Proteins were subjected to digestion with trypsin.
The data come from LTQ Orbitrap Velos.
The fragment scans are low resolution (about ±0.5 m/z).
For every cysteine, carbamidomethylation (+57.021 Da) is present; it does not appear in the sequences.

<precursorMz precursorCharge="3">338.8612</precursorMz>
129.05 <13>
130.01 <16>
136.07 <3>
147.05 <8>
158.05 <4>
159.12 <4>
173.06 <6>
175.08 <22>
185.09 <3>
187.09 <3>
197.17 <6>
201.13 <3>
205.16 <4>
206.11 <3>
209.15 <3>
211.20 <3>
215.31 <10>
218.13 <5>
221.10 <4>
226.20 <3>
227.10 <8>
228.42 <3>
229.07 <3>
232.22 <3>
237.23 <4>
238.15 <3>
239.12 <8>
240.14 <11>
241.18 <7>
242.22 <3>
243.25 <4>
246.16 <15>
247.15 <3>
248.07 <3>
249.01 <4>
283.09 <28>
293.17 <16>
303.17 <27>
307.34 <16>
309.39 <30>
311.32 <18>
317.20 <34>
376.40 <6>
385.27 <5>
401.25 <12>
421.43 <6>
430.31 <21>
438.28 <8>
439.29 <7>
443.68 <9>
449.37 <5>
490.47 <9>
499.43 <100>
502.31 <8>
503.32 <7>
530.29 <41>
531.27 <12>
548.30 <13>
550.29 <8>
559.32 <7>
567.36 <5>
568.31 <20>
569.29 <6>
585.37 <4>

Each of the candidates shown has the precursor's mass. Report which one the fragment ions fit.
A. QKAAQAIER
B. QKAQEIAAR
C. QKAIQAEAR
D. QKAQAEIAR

B, QKAQEIAAR. Counting the matched b and y ions gives 4 for A, 13 for B, 7 for C and 7 for D.

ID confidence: very strong, 99%
Assigned peaks:
- b2++, 129.05
- y1+, 175.08
- b2-H2O+, 239.12
- b2-NH3+, 240.14
- y2+, 246.16
- b5++, 293.17
- y3+, 317.20
- y4+, 430.31
- y8++, 443.68
- y5+, 559.32
- b5+, 585.37